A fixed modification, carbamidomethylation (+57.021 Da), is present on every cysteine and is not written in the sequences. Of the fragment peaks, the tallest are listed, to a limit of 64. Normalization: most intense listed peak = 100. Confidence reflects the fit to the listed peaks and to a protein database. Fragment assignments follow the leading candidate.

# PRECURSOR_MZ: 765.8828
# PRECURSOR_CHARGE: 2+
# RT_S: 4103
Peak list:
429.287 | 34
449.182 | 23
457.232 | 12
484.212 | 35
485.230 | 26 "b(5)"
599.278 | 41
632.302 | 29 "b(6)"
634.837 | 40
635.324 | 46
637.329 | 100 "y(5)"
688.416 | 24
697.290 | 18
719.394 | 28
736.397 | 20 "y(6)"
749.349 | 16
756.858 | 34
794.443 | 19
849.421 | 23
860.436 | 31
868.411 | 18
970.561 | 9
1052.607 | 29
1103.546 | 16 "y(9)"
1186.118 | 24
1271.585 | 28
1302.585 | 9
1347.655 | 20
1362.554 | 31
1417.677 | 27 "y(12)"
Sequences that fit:
1. LADQGFYVIAYDR: 0.99
Monoisotopic mass: 1529.7514 Da
Mass error: -0.3 ppm
Bond coverage: 6 of 12
Protein: Proline iminopeptidase (SAMN05444388_111113, A0A1M5TFU5)
Neutral mass: 1529.751 Da

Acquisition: Derived from Flavobacterium johnsoniae. Sample conditions: medium: CYE medium. The protein sample was treated with trypsin for digestion. Acquired on timsTOF Pro.